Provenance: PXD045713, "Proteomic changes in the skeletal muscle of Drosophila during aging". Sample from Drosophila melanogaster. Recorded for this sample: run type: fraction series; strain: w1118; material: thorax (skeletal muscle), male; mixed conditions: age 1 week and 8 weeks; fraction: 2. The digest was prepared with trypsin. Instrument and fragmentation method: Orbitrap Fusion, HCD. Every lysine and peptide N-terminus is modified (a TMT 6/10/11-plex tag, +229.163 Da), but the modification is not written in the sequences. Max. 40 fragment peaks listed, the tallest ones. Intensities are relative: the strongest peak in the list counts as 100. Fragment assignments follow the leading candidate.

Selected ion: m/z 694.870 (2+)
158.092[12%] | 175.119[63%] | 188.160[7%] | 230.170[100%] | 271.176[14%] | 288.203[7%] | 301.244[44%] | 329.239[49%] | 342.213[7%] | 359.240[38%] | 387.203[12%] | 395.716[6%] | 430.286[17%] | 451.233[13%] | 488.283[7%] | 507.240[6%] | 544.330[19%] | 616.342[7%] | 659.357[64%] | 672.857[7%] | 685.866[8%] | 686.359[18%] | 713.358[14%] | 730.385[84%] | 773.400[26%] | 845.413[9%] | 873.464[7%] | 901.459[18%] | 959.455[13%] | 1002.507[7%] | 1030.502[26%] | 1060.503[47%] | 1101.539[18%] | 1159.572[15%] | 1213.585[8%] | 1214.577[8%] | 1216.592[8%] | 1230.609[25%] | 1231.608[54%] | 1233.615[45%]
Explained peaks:
175.119 y1
288.203 y2
359.240 y3
488.283 y4
616.342 y5
730.385 y6
845.413 y7
959.455 y8
1060.503 y9
329.239 b1
430.286 b2
544.330 b3
659.357 b4
773.400 b5
901.459 b6
1030.502 b7
1101.539 b8
158.092 y1-NH3
271.176 y2-NH3
342.213 y3-NH3
713.358 y6-NH3
301.244 a1
873.464 a6
1002.507 a7
685.866 prec-H2O²⁺
686.359 prec-NH3²⁺
230.170 whole tag
Candidates, best first: {"VTNDNQEALR": "99%"}
Matched intensity: 78% | Bond coverage: 9 of 9 | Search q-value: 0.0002 | From protein: Carboxypeptidase D (svr, P42787) | Position in protein: 402-411 | Taxon: Drosophila melanogaster | Residues the ladder does not order: none